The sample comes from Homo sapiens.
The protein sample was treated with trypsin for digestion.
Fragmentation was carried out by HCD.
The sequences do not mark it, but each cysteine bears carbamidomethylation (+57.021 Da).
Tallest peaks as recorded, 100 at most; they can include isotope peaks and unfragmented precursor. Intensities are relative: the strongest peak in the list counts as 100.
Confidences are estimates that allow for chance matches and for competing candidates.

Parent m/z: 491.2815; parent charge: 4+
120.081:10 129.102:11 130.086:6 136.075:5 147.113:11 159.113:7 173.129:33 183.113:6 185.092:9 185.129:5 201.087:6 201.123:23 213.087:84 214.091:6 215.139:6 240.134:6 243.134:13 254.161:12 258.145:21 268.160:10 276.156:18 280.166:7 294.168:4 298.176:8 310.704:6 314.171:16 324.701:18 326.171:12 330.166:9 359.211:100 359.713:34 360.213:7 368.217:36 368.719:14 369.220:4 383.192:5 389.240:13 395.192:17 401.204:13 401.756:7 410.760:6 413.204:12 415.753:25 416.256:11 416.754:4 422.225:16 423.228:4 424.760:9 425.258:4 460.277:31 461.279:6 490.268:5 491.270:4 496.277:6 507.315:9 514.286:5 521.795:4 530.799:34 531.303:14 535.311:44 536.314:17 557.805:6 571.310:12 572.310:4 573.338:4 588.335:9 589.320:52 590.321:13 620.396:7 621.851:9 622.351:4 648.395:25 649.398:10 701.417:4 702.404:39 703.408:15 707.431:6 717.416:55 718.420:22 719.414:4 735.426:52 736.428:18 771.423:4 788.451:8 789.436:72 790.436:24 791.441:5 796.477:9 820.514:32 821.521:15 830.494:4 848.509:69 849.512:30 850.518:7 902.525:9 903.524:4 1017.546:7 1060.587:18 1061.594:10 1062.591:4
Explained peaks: {"147.11": "y_1 +K", "276.16": "y_2 +Q(deam)", "389.24": "y_3 +L", "460.28": "y_4 +A", "589.32": "y_5 +E", "702.40": "y_6 +L", "789.44": "y_7 +S", "902.53": "y_8 +I", "1017.55": "y_9 +D", "557.81": "y_10^2 +P", "294.17": "b_2 +RH", "422.23": "b_4 +AG", "535.31": "b_5 +L", "268.16": "b_5^2", "648.40": "b_6 +L", "324.70": "b_6^2", "735.43": "b_7 +S", "368.22": "b_7^2", "848.51": "b_8 +L", "424.76": "b_8^2", "1060.59": "b_10 +PD", "530.80": "b_10^2", "129.10": "y_1-H2O", "130.09": "y_1-NH3", "258.15": "y_2-H2O", "571.31": "y_5-H2O", "771.42": "y_7-H2O", "717.42": "b_7-H2O", "359.21": "b_7-H2O^2", "830.49": "b_8-H2O", "415.75": "b_8-H2O^2", "521.80": "b_10-H2O^2", "621.85": "b_12-H2O^2", "507.32": "a_5", "620.40": "a_6", "707.43": "a_7", "820.51": "a_8", "173.13": "internal-LS-CO", "183.11": "internal-LS-H2O", "185.09": "internal-PD-CO", "185.13": "internal-AL", "201.09": "internal-EA", "201.12": "internal-LS", "213.09": "internal-PD", "215.14": "internal-LE-CO", "243.13": "internal-LE", "280.17": "internal-SLP-H2O", "298.18": "internal-SLP", "314.17": "internal-LEA", "326.17": "internal-LPD", "330.17": "internal-SLE", "401.20": "internal-SLEA", "413.20": "internal-SLPD", "214.09": "internal-PD+i", "359.71": "b_7-H2O^2+i", "360.21": "b_7-H2O^2+2i", "368.72": "b_7^2+i", "369.22": "b_7^2+2i", "416.26": "b_8-H2O^2+i", "416.75": "b_8-H2O^2+2i", "423.23": "b_4+i", "425.26": "b_8^2+i", "461.28": "y_4+i", "531.30": "b_10^2+i", "536.31": "b_5+i", "572.31": "y_5-H2O+i", "590.32": "y_5+i", "622.35": "b_12-H2O^2+i", "649.40": "b_6+i", "703.41": "y_6+i", "718.42": "b_7-H2O+i", "736.43": "b_7+i", "790.44": "y_7+i", "791.44": "y_7+2i", "821.52": "a_8+i", "849.51": "b_8+i", "850.52": "b_8+2i", "903.52": "y_8+i", "1061.59": "b_10+i", "1062.59": "b_10+2i"}
Match: RHAGLLSLPDISLEALQ(deam)K (confidence 99%)
Mods: deamidation on Q17
Calculated monoisotopic mass: 1961.0946 Da
Precursor error: +1.2 ppm
Explained intensity: 91%
Organism: Homo sapiens
Neutral mass: 1961.097 Da